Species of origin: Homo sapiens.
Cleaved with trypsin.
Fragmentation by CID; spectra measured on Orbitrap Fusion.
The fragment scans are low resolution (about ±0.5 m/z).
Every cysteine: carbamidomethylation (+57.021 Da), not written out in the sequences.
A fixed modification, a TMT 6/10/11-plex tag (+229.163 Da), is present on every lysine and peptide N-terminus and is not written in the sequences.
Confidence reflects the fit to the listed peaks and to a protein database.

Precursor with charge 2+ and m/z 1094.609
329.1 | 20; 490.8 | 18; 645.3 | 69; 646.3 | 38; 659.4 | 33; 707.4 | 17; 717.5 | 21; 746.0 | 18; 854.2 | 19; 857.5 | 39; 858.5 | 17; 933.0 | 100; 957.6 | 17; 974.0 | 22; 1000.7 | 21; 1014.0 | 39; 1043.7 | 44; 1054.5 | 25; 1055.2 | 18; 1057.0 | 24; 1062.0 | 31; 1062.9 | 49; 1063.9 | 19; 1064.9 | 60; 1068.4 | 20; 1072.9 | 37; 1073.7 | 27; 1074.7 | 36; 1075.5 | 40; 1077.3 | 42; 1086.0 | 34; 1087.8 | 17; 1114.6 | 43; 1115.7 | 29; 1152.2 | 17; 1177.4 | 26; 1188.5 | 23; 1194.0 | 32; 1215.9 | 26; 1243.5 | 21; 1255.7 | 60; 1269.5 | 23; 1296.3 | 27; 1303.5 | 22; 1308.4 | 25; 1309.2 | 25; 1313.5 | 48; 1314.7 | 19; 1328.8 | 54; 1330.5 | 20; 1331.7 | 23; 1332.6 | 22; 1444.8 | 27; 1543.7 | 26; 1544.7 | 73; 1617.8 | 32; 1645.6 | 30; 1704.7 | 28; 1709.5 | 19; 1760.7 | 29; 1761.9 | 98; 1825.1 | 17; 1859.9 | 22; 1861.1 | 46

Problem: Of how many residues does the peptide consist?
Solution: Length: 19 residues.

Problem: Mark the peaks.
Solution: b(1) (329.1), y(5) (645.3), y(5) iso1 (646.3), b(5) (659.4), y(7) (857.5), y(7) iso1 (858.5), y(9) (1043.7), b(9) (1074.7), parent-H2O^2 (1086.0), y(10) (1114.6), y(10) iso1 (1115.7), y(11) (1243.5), b(12) (1331.7), b(12) iso1 (1332.6), b(13) (1444.8), b(14) (1543.7), y(17) (1760.7), y(18) (1859.9)

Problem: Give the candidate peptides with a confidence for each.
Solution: {"VVGSSGTQEASVLVTIQQR": 0.99}